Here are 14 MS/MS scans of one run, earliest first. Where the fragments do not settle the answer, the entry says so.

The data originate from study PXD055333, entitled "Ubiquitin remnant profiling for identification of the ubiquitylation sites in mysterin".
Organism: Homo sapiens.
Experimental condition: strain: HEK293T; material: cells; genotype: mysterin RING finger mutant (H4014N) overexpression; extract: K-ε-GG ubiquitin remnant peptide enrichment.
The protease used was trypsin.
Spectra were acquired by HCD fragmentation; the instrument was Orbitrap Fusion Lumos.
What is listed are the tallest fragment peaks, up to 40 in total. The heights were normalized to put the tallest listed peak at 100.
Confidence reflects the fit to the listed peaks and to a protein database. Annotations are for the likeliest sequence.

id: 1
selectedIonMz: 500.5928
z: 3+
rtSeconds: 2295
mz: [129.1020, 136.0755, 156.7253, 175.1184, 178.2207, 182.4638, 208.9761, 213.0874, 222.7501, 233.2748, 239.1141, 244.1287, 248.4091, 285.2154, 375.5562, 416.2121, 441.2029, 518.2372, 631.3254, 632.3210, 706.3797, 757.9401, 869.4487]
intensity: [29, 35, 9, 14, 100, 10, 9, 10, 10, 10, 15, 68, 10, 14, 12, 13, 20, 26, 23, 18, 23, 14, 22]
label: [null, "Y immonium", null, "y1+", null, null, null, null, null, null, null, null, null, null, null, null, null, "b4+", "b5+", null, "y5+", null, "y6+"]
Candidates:
- RTMEIYSK(gg)TTR, probability 0.90
Theoretical neutral mass: 1498.7562 Da; Precursor mass error: +0.2 ppm; Matched intensity: 28%

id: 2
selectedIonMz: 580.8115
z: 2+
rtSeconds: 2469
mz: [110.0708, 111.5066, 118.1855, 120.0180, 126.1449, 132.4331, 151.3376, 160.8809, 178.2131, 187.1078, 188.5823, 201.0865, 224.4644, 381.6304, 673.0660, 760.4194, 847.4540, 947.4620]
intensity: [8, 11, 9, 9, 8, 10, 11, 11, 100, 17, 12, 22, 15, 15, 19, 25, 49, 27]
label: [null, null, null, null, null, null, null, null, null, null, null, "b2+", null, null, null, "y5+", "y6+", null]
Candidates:
- EALSEEIK(gg)K, probability 0.75
- EALSEEIKK(gg), probability 0.15
Positional isomers that this scan does not fully resolve.

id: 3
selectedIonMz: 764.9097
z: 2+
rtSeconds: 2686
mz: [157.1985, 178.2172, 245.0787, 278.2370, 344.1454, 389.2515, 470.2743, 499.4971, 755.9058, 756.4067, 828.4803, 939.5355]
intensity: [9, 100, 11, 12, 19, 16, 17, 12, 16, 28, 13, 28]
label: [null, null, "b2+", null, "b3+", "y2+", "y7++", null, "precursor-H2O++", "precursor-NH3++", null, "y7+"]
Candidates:
- EDVFVHQTAIK(gg)K, probability 0.80
- EDVFVHQTAIKK(gg), probability 0.05
Positional isomers that this scan does not fully resolve.

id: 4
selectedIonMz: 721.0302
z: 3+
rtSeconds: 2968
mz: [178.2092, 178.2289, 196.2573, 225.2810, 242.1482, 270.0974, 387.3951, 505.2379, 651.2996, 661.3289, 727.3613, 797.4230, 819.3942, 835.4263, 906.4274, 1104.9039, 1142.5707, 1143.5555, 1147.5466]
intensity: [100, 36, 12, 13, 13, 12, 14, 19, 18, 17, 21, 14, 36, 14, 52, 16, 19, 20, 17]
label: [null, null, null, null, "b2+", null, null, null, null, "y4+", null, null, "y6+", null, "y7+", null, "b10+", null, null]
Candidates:
- LQQLKDETGELSSADEK(gg)R, probability 0.90
Theoretical neutral mass: 2160.0659 Da; Precursor mass error: +1.3 ppm; Matched intensity: 30%

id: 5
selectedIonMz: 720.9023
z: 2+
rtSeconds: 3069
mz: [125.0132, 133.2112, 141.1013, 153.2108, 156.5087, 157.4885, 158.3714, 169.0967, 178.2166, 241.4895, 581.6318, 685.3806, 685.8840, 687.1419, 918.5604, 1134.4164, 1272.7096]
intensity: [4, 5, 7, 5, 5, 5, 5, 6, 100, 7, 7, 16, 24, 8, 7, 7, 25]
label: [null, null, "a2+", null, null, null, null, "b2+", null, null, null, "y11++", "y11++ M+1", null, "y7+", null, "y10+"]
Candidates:
- APPEQGK(gg)IFIAR, probability 0.90
Theoretical neutral mass: 1439.7885 Da; Precursor mass error: +1.1 ppm; Matched intensity: 35%

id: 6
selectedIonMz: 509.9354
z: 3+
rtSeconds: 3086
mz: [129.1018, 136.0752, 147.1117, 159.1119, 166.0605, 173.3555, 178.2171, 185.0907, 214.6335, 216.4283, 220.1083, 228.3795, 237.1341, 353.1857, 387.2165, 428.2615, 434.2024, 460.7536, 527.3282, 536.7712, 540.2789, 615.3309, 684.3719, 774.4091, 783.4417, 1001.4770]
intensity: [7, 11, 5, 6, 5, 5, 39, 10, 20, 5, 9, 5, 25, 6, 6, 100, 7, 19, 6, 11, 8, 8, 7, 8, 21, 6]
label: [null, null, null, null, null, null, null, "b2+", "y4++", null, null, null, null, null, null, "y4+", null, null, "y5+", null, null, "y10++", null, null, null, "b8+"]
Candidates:
- SPNPSFEK(gg)VPVGR, probability 0.90
Theoretical neutral mass: 1526.7841 Da; Precursor mass error: +0.2 ppm; Matched intensity: 41%

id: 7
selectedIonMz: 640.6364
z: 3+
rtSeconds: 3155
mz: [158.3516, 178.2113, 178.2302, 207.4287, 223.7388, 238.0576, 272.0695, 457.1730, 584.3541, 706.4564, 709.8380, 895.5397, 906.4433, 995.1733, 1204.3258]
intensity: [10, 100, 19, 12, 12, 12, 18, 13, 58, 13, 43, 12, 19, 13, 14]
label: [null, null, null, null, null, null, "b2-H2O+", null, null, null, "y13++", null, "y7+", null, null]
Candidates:
- EC(cam)VLPGGETAGDM(ox)GK(gg)LR, probability 0.60
- another sequence or form, probability 0.40

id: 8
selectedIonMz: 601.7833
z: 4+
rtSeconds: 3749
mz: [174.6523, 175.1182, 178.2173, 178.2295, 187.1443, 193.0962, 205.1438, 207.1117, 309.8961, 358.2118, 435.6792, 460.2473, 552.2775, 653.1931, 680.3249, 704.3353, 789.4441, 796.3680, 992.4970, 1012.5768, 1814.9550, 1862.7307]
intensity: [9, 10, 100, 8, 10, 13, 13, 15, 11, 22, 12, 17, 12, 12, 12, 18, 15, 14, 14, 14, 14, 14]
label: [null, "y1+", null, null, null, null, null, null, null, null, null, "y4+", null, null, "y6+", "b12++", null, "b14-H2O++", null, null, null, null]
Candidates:
- FMK(gg)SKPGAAM(ox)VEMADGYAVDR, probability 0.20
- FM(ox)K(gg)SKPGAAMVEMADGYAVDR, probability 0.15
- FM(ox)KSK(gg)PGAAMVEMADGYAVDR, probability 0.15
- FMK(gg)SKPGAAMVEM(ox)ADGYAVDR, probability 0.10
- another sequence or form, probability 0.40
Positional isomers that this scan does not fully resolve.

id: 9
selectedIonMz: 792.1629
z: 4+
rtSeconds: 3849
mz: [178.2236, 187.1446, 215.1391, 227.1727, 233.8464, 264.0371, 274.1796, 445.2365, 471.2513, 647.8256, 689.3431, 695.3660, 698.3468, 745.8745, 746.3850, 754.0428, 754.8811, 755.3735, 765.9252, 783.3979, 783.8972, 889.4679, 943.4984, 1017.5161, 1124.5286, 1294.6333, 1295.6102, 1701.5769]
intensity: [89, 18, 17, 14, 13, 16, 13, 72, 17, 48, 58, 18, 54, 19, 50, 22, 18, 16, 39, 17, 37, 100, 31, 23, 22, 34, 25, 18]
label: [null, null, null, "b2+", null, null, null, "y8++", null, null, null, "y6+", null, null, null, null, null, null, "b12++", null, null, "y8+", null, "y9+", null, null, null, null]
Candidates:
- LLK(gg)EVQPLHVVC(cam)PEQYTQPPPAQSHR, probability 0.60
- another sequence or form, probability 0.40

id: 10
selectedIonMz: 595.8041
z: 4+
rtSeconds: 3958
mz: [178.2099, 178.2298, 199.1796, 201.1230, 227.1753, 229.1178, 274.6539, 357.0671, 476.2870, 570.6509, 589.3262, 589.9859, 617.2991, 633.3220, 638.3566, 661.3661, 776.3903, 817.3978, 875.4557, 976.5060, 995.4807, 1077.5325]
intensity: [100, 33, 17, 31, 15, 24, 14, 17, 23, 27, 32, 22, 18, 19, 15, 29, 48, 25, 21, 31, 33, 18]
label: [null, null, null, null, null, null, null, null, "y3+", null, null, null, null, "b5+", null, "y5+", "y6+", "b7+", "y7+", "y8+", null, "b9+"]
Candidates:
- KNWFGPSPYVEVTVDGQSK(gg)K, probability 0.90
Theoretical neutral mass: 2379.1859 Da; Precursor mass error: +0.6 ppm; Matched intensity: 35%

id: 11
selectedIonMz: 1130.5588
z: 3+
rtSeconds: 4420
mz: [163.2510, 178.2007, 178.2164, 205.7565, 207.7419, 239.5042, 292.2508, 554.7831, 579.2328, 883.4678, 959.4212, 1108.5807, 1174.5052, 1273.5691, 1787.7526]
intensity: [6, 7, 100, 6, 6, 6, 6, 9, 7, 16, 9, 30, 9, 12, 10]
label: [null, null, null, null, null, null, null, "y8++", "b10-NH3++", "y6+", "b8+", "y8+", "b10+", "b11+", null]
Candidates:
- TREDNDLDSQVSQEGLGPVLQPQPK(gg)SYFK, probability 0.60
- another sequence or form, probability 0.40

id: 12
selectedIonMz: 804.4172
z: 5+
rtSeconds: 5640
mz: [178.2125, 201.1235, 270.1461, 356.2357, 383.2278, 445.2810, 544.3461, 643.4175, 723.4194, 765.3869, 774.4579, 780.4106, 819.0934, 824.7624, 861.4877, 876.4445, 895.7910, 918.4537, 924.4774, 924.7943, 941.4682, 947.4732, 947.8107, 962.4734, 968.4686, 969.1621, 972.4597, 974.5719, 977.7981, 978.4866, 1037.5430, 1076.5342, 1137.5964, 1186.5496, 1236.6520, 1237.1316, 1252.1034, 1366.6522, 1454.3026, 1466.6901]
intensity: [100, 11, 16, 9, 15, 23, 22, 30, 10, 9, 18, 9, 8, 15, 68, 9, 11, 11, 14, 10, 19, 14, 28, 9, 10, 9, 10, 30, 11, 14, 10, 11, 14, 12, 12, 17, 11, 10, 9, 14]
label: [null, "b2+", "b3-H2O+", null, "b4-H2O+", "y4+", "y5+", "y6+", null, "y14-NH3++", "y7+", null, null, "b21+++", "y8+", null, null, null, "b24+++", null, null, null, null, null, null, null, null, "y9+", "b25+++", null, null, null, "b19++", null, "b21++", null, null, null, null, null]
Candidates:
- LSSLPFQK(gg)IQHSITAQDHQPTPDSC(cam)IISMVVGQLK, probability 0.90
Theoretical neutral mass: 4017.0452 Da; Precursor mass error: +1.1 ppm; Matched intensity: 45%

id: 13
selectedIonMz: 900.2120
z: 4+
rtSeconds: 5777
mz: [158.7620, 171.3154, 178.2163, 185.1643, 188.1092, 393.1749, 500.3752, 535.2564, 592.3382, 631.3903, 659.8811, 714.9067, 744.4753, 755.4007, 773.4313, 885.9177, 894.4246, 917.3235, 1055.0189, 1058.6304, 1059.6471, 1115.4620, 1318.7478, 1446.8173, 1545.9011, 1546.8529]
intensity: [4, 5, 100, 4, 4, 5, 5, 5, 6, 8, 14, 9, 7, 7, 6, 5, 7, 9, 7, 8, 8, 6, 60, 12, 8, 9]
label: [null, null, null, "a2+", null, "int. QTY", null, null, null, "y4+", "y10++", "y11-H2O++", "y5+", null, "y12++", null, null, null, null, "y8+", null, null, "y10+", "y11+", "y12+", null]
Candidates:
- LVQTYSVFPNQDEMSDVVVQPYNSLLTLK(gg)R, probability 0.60
- another sequence or form, probability 0.40

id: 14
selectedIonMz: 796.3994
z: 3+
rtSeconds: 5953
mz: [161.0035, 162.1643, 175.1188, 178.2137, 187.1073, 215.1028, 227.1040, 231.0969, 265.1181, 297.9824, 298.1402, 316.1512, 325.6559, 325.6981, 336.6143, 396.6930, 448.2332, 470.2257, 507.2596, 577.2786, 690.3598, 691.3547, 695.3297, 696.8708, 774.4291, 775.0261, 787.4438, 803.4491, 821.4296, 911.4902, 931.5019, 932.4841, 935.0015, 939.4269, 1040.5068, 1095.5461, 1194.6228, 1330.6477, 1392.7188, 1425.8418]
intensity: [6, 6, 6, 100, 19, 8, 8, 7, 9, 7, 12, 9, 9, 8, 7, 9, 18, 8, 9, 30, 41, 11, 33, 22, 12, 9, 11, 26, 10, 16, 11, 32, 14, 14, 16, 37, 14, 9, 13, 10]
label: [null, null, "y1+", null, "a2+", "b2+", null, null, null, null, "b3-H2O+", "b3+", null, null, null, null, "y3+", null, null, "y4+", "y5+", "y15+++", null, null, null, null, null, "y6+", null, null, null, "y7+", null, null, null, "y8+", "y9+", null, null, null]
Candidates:
- DVTYLTEEK(gg)VYEILELC(cam)R, probability 0.99
Theoretical neutral mass: 2386.1726 Da; Precursor mass error: +1.6 ppm; Matched intensity: 40%